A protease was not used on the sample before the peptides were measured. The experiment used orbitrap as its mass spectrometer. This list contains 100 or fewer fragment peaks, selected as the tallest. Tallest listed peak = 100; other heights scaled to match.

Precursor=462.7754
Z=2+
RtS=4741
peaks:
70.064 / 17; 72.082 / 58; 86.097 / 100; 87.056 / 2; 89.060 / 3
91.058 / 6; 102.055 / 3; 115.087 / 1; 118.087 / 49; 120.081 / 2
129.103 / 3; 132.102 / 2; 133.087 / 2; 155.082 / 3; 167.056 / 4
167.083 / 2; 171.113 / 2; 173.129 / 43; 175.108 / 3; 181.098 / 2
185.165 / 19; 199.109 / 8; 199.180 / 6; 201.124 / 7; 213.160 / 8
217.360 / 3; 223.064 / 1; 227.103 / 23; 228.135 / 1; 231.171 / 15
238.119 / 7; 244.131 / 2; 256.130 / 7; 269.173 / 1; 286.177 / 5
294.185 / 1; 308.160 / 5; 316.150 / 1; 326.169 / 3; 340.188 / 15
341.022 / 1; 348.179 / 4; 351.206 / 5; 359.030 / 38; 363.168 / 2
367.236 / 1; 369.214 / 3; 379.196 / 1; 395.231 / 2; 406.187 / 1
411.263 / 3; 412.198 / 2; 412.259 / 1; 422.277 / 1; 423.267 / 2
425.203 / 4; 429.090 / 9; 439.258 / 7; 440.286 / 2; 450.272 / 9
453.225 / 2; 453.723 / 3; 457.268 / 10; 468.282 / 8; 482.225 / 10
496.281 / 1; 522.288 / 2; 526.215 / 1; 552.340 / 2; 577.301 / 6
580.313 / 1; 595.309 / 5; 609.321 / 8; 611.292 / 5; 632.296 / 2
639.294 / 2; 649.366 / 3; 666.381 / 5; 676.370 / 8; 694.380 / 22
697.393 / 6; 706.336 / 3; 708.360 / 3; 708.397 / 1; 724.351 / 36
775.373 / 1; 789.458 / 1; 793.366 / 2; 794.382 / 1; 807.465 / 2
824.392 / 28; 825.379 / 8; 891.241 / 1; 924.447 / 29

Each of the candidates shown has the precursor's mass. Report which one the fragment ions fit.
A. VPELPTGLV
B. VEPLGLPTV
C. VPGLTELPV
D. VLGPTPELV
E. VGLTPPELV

It is D, VLGPTPELV. The counts of b and y ions that match are 6 for A, 5 for B, 5 for C, 8 for D and 6 for E.

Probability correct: 99%
Fragment ions:
y1 118.09
y2 231.17
y4 457.27
b2 213.16
b4 367.24
b5 468.28
b7 694.38
b8 807.47
y4-H2O 439.26
b5-H2O 450.27
b7-H2O 676.37
b8-H2O 789.46
a2 185.17
a5 440.29
a7 666.38
int. GP 155.08
int. LG 171.11
int. PT-H2O 181.10
int. PT 199.11
int. PE 227.10
int. GPT-H2O 238.12
int. GPT 256.13
int. PEL 340.19
int. LGPT 369.21
int. PTPE 425.20
immonium P 70.06
immonium V 72.08
immonium L/I 86.10
immonium E 102.06